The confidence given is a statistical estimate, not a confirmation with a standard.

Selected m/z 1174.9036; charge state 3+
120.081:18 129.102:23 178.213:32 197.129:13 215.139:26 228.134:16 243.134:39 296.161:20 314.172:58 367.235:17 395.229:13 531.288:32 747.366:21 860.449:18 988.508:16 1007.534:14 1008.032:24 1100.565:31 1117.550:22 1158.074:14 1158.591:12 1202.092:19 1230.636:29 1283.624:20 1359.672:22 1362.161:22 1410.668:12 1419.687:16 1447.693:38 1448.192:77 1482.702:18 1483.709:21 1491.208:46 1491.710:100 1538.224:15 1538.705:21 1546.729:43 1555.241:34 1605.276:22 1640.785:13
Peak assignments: none
Best candidate: no reliable match

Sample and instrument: Species of origin: Borreliella burgdorferi. The sample: run type: fraction series; strain: B31-5A4; extract: total proteome, high pH reversed-phase fractionation; fraction: fraction 1.